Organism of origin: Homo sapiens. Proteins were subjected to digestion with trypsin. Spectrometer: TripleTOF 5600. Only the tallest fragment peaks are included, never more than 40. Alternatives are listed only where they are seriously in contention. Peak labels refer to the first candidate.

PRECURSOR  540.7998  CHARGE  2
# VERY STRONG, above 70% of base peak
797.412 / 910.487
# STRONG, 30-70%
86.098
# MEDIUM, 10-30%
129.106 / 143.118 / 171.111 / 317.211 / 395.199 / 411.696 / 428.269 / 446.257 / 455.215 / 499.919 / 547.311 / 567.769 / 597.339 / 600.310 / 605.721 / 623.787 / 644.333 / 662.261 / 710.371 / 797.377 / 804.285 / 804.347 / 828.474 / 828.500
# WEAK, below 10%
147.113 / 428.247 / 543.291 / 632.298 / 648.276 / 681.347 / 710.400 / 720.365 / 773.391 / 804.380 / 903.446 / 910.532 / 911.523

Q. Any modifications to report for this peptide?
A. No, none to report.

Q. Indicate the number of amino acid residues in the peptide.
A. Residue count: 10.

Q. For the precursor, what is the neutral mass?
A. 1079.585 Da, found by subtracting 1.00728 from the m/z and multiplying the difference by 2.

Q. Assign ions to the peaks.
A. 147.113: y1, 446.257: y4, 547.311: y5, 710.371: y6, 797.412: y7, 910.487: y8, 171.111: b2, 428.247: y4-H2O, 143.118: a2, 86.098: immonium L/I

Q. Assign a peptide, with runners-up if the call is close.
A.
1) AVISYTEGLK (prob. 0.99)

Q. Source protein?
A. Tetratricopeptide repeat protein 4 (TTC4, O95801), residues 98 to 107.

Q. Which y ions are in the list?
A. y1, y4, y5, y6, y7 and y8.

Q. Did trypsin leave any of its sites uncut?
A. Zero missed sites.